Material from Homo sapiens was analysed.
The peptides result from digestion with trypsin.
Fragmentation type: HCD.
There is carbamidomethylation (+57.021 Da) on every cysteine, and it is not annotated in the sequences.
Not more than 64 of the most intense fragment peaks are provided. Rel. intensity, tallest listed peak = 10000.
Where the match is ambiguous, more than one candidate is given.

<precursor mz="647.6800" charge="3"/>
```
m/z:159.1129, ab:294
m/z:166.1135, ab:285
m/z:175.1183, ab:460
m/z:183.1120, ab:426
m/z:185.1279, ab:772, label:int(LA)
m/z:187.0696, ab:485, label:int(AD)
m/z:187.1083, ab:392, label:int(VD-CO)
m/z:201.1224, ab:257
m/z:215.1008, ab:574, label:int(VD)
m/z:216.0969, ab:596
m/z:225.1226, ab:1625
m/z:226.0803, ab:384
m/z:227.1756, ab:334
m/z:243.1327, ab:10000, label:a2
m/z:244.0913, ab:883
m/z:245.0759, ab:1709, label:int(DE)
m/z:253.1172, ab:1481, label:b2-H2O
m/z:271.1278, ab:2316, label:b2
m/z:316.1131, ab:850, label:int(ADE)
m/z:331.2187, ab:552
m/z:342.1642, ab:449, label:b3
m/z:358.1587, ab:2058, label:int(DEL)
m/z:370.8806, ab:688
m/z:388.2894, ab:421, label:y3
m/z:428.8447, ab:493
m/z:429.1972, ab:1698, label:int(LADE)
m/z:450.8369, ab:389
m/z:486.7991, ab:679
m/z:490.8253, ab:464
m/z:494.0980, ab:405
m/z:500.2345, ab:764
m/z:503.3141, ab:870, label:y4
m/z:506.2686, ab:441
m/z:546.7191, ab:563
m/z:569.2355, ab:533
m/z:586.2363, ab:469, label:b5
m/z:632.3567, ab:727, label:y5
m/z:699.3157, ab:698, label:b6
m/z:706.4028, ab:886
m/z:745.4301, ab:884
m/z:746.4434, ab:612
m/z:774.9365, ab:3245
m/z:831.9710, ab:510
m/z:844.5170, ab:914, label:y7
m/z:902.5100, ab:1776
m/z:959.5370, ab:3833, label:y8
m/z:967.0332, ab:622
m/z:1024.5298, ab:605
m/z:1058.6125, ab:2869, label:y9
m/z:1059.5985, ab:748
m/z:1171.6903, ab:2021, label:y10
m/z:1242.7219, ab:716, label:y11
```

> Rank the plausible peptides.
[+42.0106]-DLADELALVDVIEDKLK, probability 0.90

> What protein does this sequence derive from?
L-lactate dehydrogenase A chain (LDHA, P00338), residues 43 to 59.

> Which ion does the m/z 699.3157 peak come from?
m/z 699.3157 is identified as b6, representing the first 6 residues (DLADEL), charge 1+.

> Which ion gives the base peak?
You are looking at a2 at m/z 243.1327, which corresponds to the first 2 residues (DL), charge 1+, minus CO.